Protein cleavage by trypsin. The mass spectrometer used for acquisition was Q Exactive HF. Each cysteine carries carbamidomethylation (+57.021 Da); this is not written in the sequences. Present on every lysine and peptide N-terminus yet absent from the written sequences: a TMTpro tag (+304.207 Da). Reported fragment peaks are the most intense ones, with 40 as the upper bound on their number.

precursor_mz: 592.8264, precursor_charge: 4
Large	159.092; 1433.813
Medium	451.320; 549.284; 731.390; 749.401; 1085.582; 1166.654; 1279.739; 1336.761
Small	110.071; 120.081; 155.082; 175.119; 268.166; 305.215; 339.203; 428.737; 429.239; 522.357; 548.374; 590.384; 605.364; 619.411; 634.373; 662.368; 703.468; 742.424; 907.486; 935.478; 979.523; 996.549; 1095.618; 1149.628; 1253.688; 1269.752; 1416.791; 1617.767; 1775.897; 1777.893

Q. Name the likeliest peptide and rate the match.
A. EDLSWPGLAVGNLFHRPR, near certain, 99%

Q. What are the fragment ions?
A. Imm-H 110.071, Imm-F 120.081, internal PG 155.082, Imm-W 159.092, y1 175.119, internal PGL 268.166, cleaved tag 305.215, internal PGLA 339.203, b2 549.284, a3 634.373, b3 662.368, b4-H2O 731.390, b4 749.401, a5 907.486, b5 935.478, y8-NH3 979.523, y8 996.549, y9 1095.618, y10-NH3 1149.628, y10 1166.654, y11 1279.739, y12 1336.761, y13-NH3 1416.791, y13 1433.813

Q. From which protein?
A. Renin receptor (Atp6ap2, Q6AXS4), residues 57 to 74.

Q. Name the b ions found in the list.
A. b2, b3, b4 and b5.

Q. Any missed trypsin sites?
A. No site was missed.

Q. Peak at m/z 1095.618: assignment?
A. Peak at m/z 1095.618, assigned y9: the last 9 residues (VGNLFHRPR), charge 1+.